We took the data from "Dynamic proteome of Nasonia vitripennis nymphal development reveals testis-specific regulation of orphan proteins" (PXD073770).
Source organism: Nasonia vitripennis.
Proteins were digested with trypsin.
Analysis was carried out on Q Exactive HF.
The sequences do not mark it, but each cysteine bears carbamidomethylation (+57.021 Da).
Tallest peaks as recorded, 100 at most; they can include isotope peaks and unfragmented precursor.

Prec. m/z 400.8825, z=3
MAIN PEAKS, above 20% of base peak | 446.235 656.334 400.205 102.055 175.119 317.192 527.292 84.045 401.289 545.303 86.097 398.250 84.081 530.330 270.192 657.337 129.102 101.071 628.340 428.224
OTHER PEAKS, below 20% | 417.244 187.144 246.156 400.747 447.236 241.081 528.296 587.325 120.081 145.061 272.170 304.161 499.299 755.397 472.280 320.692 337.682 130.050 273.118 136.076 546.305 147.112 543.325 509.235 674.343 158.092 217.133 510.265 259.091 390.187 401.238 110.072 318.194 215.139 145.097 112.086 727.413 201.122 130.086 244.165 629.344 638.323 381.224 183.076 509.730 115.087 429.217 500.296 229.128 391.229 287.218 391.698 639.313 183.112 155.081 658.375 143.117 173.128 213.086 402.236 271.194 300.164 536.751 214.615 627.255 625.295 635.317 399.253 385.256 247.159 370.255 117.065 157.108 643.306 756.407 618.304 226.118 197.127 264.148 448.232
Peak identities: y1 = 175.12 | y2 = 246.16 | y3 = 317.19 | y4 = 446.24 | y5 = 545.30 | y6 = 674.34 | b2 = 270.19 | b3 = 398.25 | b4 = 527.29 | b4^2+ = 264.15 | b5 = 656.33 | b6 = 755.40 | y1-H2O = 157.11 | y1-NH3 = 158.09 | y2-NH3 = 229.13 | y3-NH3 = 300.16 | y4-H2O = 428.22 | y4-H2O^2+ = 214.62 | b3-NH3 = 381.22 | b4-NH3 = 510.27 | b5-H2O = 638.32 | b5-NH3 = 639.31 | a3 = 370.26 | a4 = 499.30 | a5 = 628.34 | a6 = 727.41 | internal-EE-H2O = 241.08 | internal-EE = 259.09 | E-H2O immonium = 84.05 | L/I immonium = 86.10 | Q immonium = 101.07 | E immonium = 102.06 | R-NH3 immonium = 112.09 | y2 M+1 = 247.16 | b2 M+1 = 271.19 | y3 M+1 = 318.19 | b3 M+1 = 399.25 | y4 M+1 = 447.24 | b4 M+1 = 528.30 | y5 M+1 = 546.31 | a5 M+1 = 629.34 | b5 M+1 = 657.34 | b6 M+1 = 756.41
Proposed sequence: RLQEEVEAAR (99%)
Formula: C49H85N17O18
Monoisotopic mass: 1199.6258 Da
Precursor mass error: -0.1 ppm
Share of listed intensity explained: 62%
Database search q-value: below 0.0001
Order not fixed by the main ion series: R1-L2